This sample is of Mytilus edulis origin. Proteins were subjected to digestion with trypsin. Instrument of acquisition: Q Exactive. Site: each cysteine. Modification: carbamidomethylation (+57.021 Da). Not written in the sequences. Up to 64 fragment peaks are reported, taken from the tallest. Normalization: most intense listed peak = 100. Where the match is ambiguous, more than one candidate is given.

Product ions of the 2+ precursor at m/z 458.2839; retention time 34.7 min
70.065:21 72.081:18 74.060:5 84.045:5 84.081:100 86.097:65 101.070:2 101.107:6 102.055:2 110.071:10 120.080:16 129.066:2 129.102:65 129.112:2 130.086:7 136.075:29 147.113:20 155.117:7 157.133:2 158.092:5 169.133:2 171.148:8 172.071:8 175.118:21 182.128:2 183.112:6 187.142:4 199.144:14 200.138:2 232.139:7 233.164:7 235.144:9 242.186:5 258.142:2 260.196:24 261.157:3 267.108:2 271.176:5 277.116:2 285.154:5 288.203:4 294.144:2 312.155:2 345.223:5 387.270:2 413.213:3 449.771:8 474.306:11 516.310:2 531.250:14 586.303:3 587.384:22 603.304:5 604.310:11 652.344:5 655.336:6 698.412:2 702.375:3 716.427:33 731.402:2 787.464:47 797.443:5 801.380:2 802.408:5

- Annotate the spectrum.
  175.12 y1 +R | 288.20 y2 +L | 387.27 y3 +V | 474.31 y4 +S | 587.38 y5 +L | 716.43 y6 +E | 787.46 y7 +A | 200.14 b2 +KA | 158.09 y1-NH3 | 271.18 y2-NH3 | 698.41 y6-H2O | 182.13 b2-H2O | 183.11 b2-NH3 | 312.16 b3-NH3 | 101.11 a1 | 449.77 precursor-NH3(2+) | 72.08 V immonium | 84.05 E-H2O immonium | 84.08 K-NH3 immonium | 86.10 L/I immonium | 102.06 E immonium | 129.11 R immonium

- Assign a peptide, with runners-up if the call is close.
  KAELSVLR [very high, 99%]

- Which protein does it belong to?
  Sorting nexin-2 (MEDL_19186, A0A8S3R6G4), residues 147 to 154; the same sequence is also encoded elsewhere (other genes: 1).